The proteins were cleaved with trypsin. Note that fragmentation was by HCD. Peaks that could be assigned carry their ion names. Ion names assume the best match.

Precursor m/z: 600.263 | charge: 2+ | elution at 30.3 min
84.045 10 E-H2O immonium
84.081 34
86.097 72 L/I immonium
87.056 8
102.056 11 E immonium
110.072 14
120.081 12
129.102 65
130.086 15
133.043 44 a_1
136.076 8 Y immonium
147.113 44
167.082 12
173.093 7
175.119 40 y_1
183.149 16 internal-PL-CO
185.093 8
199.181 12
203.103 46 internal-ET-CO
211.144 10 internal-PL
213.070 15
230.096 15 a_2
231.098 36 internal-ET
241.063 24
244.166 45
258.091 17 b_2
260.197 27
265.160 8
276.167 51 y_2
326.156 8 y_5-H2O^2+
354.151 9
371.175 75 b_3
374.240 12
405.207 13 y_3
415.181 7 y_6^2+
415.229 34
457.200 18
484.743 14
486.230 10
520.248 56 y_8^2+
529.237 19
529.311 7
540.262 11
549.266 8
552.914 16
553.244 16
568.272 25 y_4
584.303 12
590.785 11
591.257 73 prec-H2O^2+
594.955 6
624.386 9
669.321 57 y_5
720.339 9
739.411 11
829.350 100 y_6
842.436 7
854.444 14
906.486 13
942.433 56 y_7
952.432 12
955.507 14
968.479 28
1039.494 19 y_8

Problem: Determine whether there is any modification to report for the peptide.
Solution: Yes, it is modified: carbamidomethylation on C1 and carbamidomethylation on C4.

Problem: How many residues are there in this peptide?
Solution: It has 9 residues.

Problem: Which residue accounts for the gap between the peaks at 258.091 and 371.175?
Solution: The step is 113.084; leucine or isoleucine (L/I) has residue mass 113.084 and matches it.

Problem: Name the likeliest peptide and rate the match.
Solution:
1) C[+57.0215]PLC[+57.0215]TYETR (99%)

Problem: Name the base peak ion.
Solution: The peak at m/z 829.350 is the ion y_6, which here means the last 6 residues (CTYETR), charge 1+.